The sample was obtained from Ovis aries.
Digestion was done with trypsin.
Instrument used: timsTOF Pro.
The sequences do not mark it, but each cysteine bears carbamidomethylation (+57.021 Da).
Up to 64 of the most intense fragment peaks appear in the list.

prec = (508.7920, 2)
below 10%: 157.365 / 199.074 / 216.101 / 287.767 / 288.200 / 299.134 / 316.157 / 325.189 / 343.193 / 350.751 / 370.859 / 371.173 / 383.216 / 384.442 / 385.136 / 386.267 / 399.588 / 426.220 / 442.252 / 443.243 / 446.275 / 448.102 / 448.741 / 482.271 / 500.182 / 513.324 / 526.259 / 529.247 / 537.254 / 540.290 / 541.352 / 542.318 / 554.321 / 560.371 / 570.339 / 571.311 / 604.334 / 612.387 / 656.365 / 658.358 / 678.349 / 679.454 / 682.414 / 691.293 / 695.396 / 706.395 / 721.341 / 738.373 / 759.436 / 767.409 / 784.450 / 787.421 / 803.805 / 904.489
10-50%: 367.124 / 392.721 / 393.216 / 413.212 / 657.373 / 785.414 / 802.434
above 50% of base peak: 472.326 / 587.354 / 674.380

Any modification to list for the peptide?
The answer is yes: deamidation on N5.

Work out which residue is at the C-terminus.
Residue: arginine (R).

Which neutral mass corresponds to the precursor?
Applying (m/z − 1.00728) × 2 yields 1015.569 Da.

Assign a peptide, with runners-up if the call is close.
1. LTQSN[Deamidated]AILR 98%

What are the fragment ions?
[(288.200, "y2"), (325.189, "b3-18"), (343.193, "b3"), (392.721, "y7-18^2"), (393.216, "y7-17^2"), (443.243, "y8-18^2"), (472.326, "y4"), (587.354, "y5"), (656.365, "y6-18"), (674.380, "y6"), (785.414, "y7-17"), (802.434, "y7")]

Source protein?
Uncharacterized protein (LOC101108705, A0AC11B855), residues 116 to 124 (not unique: other genes encoding it, 6).

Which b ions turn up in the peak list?
b3.

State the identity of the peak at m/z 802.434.
m/z 802.434 is y7: the last 7 residues (QSNAILR), charge 1+.